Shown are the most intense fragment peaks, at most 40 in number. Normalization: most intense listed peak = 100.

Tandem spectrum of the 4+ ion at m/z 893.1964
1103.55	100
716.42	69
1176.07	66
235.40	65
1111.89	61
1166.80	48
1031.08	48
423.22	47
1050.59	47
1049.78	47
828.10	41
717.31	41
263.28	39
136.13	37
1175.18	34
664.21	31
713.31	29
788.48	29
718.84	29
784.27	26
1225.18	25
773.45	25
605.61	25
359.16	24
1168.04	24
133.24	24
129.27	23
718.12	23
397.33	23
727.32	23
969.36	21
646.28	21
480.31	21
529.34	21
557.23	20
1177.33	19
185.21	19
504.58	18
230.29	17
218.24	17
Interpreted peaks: {"imm. Y": 136.13, "y3++": 218.24, "a2": 235.40, "b2": 263.28, "b3": 423.22, "b4": 480.31, "y10++": 605.61, "b6-H2O": 646.28, "b6": 664.21, "y6": 716.42, "y6 iso1": 717.31, "y26+++": 969.36, "y29+++": 1049.78, "y21++": 1175.18}
What it could be:
1. VYC[Carbamidomethyl]GPSPSC[Carbamidomethyl]LVQSSSLSNAHIDYTTKPAIIFR at M+1 (0.55)
2. VYC[Carbamidomethyl]GPSPSC[Carbamidomethyl]LVQSSSLSN[Deamidated]AHIDYTTKPAIIFR (0.15)
Measured neutral mass: 3568.756 Da (M+1 peak)

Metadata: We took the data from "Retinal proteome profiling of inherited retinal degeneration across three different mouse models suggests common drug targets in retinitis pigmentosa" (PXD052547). Biological source: Mus musculus. Conditions of this sample: material: retina; genotype: RhoP23H/WT heterozygous; health: retinitis pigmentosa model (autosomal dominant). The digest was prepared with trypsin. Tandem mass spectra were obtained on Orbitrap Fusion Lumos by means of HCD fragmentation. Fragment tolerance: 0.5 m/z.